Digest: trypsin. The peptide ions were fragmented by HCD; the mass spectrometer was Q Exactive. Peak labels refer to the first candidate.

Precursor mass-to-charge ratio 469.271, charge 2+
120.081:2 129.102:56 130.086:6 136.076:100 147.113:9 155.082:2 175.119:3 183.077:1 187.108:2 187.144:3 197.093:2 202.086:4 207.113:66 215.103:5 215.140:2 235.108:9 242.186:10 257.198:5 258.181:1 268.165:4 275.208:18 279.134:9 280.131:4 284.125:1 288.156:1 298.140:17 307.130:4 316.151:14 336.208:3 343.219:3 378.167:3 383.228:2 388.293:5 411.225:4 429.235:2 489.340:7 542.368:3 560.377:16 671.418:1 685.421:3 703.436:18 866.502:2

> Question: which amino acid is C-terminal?
K, lysine.

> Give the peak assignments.
y1 +K at 147.113, y2 +K at 275.208, y3 +L at 388.293, y4 +T at 489.340, y5 +A at 560.377, y6 +E(me) at 703.436, y7 +Y at 866.502, b2 +AY at 235.108, b3 +E(me) at 378.167, y1-H2O at 129.102, y1-NH3 at 130.086, y2-H2O at 257.198, y2-NH3 at 258.181, y5-H2O at 542.368, y6-H2O at 685.421, y6-H2O^2+ at 343.219, a2 at 207.113, int E(me)A-CO at 187.108, int TL-CO at 187.144, int E(me)A-H2O at 197.093, int E(me)A at 215.103, int TL at 215.140, int LK at 242.186, int YE(me)-CO at 279.134, int E(me)AT-H2O at 298.140, int YE(me) at 307.130, int E(me)AT at 316.151, int E(me)ATL at 429.235, imm Y at 136.076

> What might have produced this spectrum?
{"AYE(me)ATLKK": 0.90}